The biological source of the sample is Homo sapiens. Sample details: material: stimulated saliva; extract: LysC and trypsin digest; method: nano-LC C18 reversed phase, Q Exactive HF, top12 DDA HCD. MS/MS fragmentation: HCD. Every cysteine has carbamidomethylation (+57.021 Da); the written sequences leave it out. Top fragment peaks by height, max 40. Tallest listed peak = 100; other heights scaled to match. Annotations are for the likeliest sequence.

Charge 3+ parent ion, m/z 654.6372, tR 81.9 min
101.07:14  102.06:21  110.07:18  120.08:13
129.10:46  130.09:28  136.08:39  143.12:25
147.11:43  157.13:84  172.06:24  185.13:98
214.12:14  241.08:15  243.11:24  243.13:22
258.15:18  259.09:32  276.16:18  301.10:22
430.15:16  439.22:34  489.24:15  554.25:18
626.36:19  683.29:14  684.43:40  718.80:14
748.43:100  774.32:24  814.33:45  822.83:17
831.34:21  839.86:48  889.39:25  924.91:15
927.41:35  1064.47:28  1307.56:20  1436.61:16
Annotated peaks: 147.11 = y1 +K, 276.16 = y2 +E, 439.22 = y3 +Y, 554.25 = y4 +D, 683.29 = y5 +E, 814.33 = y6 +M, 927.41 = y7 +L, 1064.47 = y8 +H, 1307.56 = y10 +NE, 1436.61 = y11 +E, 718.80 = y11^2+, 839.86 = y13^2+ +NQ, 889.39 = y14^2+ +V, 924.91 = y15^2+ +A, 185.13 = b2 +LA, 129.10 = y1-H2O, 130.09 = y1-NH3, 258.15 = y2-H2O, 774.32 = y12-NH3^2+, 831.34 = y13-NH3^2+, 157.13 = a2, 214.12 = int. VN, 243.11 = int. NQ, 101.07 = Q immonium, 102.06 = E immonium, 110.07 = H immonium, 136.08 = Y immonium
ID: LAVNQENEHLMEDYEK - confident, 99%
Mods: none
Error: +3.1 ppm
Matched intensity: 70%
Organism: Homo sapiens
Measured neutral mass: 1960.890 Da
Order not shown by the fragments: N4-Q5, N7-E8